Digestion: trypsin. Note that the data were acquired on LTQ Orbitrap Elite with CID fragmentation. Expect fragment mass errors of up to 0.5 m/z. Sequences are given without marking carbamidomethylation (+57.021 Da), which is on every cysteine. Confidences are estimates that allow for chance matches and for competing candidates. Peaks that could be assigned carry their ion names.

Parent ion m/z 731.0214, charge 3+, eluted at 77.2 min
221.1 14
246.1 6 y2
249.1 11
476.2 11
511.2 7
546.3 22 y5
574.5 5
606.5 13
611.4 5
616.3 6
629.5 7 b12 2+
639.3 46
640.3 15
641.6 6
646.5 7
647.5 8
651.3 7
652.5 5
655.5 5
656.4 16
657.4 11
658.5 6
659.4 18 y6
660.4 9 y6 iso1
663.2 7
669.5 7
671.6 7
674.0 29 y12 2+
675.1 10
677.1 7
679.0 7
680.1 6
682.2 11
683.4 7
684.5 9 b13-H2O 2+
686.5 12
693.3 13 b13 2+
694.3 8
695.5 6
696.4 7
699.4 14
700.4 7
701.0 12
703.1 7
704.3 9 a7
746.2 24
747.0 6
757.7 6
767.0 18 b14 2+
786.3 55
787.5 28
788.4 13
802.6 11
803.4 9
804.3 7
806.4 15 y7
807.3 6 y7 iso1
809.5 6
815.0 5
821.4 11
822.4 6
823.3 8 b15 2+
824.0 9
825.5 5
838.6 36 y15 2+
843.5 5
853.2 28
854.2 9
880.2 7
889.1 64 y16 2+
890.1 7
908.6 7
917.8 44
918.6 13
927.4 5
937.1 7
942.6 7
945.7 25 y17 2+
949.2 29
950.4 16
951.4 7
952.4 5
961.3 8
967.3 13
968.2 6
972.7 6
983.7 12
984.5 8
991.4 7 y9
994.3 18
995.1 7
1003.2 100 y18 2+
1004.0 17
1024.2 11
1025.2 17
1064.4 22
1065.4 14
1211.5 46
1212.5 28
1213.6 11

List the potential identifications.
SVDLTTDLHSMGQFIQDGAR
Assignment confidence: near certain

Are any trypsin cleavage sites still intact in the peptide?
Zero missed sites.